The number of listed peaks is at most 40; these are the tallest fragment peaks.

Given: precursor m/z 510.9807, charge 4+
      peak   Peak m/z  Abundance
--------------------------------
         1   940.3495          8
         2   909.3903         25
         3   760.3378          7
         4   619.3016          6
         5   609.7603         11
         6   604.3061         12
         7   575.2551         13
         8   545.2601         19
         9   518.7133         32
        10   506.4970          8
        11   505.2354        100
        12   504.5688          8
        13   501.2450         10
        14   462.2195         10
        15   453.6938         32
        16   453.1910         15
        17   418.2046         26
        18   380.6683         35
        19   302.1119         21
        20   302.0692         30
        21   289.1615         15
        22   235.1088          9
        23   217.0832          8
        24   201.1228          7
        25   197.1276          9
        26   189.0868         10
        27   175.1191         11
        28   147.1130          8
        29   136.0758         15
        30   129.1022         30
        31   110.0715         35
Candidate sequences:
1. HSTSPHEEMLSSNVSENR	90%
Mods: none; Chemical formula: C81H129N27O33S; Precursor mass error: -1.5 ppm; Matched intensity: 51%; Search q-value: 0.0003; Stretches of unproven order: H1-E8, S11-N13
Annotated peaks: 175.12 [y1+] | 289.16 [y2+] | 418.20 [y3+] | 505.24 [y4+] | 604.31 [y5+] | 453.19 [b8++] | 518.71 [b9++] | 575.26 [b10++] | 609.76 [b11-H2O++] | 189.09 [ST internal] | 201.12 [LS internal] | 217.08 [SE internal] | 110.07 [immonium H]

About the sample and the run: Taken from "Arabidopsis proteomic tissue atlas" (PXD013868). The specimen is from Arabidopsis thaliana. The sample: strain: Columbia-0; genotype: wild type. Protease used: trypsin. The mass spectrometer used was Q Exactive HF, with HCD as the fragmentation method.